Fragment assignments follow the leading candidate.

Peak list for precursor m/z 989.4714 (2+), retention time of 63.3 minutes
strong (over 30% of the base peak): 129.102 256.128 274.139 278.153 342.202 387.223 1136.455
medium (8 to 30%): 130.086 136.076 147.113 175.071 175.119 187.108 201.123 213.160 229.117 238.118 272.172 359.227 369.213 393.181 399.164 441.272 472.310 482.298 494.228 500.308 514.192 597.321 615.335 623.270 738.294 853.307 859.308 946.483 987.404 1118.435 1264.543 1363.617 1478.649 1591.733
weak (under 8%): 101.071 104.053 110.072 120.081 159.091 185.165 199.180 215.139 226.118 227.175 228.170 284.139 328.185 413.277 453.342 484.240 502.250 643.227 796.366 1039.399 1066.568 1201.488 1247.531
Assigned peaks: 147.11 [y1 +K], 278.15 [y2 +M], 393.18 [y3 +D], 494.23 [y4 +T], 623.27 [y5 +E], 738.29 [y6 +D], 1039.40 [y8 +WD], 1136.46 [y9 +P], 1264.54 [y10 +K], 1363.62 [y11 +V], 1478.65 [y12 +D], 1591.73 [y13 +L], 796.37 [y13²⁺], 175.07 [b2 +SS], 274.14 [b3 +V], 387.22 [b4 +L], 500.31 [b5 +L], 615.34 [b6 +D], 129.10 [y1-H2O], 130.09 [y1-NH3], 1118.44 [y9-H2O], 1247.53 [y10-NH3], 256.13 [b3-H2O], 369.21 [b4-H2O], 482.30 [b5-H2O], 597.32 [b6-H2O], 359.23 [a4], 472.31 [a5], 185.17 [int VL-CO], 187.11 [int SV], 199.18 [int LL-CO], 201.12 [int LD-CO], 213.16 [int VL], 227.18 [int LL], 228.17 [int VK], 229.12 [int LD], 284.14 [int PW], 328.19 [int LDV], 342.20 [int LLD], 399.16 [int PWD], 413.28 [int SVLL], 441.27 [int VLLD], 514.19 [int PWDD], 104.05 [immonium M], 159.09 [immonium W]
ID: SSVLLDVKPWDDETDMK (probable)
PTMs: none
Formula: C86H136N20O31S
Calculated monoisotopic mass: 1976.9401 Da
Mass error: -6.0 ppm
Bond coverage: 14 of 16
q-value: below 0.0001
Protein match: Probable elongation factor 1-beta (eEF1beta, O96827)
Position in protein: 137-153
Protein's organism: Drosophila melanogaster
Neutral mass: 1976.928 Da
Residues the ladder does not order: W10-D11

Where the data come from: The biological material was derived from Drosophila melanogaster. The proteins were cleaved with trypsin. Tandem mass spectra were obtained on Q Exactive by means of HCD fragmentation.